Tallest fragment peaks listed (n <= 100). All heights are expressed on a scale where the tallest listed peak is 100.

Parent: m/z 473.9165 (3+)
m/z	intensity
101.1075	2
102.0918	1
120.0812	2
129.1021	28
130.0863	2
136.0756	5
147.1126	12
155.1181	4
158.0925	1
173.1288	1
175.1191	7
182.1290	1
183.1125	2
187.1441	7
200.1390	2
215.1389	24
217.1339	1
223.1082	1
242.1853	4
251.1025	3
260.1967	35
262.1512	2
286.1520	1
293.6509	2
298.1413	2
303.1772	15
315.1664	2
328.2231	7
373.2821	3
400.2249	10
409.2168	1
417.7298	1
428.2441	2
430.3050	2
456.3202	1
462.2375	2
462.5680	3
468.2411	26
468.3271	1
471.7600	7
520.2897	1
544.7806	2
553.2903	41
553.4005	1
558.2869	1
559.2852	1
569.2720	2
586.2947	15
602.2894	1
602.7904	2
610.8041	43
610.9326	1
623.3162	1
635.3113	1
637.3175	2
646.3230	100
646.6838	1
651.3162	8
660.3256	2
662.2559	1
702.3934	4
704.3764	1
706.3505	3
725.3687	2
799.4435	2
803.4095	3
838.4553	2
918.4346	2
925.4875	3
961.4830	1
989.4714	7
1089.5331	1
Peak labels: [(175.1191, "y1"), (303.1772, "y2"), (586.2947, "y5"), (293.6509, "y5++"), (428.2441, "y7++"), (471.7600, "y8++"), (553.2903, "y9++"), (610.8041, "y10++"), (646.3230, "y11++"), (200.1390, "b2"), (315.1664, "b3"), (417.7298, "b7++"), (559.2852, "b10++"), (623.3162, "b11++"), (158.0925, "y1-NH3"), (286.1520, "y2-NH3"), (569.2720, "y5-NH3"), (725.3687, "y6-NH3"), (838.4553, "y7-NH3"), (925.4875, "y8-NH3"), (544.7806, "y9-NH3++"), (602.2894, "y10-NH3++"), (637.3175, "y11-H2O++"), (182.1290, "b2-H2O"), (183.1125, "b2-NH3"), (298.1413, "b3-NH3"), (409.2168, "b7-NH3++"), (101.1075, "a1"), (468.2411, "parent-NH3+++"), (223.1082, "YS-CO internal"), (251.1025, "YS internal"), (520.2897, "YSLR internal"), (136.0756, "Y immonium"), (602.7904, "y10-NH3++ 13C")]
Candidates: {"KADYSLRPGEQR": "99%"}
Mods: none; Chemical formula: C60H98N20O20; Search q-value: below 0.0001; Measured neutral mass: 1418.728 Da; Residues the ladder does not order: L6-R7, P8-E10

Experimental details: Species of origin: Akkermansia muciniphila ATCC BAA-835. Recorded for this sample: strain: MucT (ATCC BAA-835); material: cells; medium: basal medium; treatment: vehicle control; time: 21 h. The digest was prepared with trypsin. The fragmentation method was HCD, and the measurements were made on Orbitrap Exploris 480.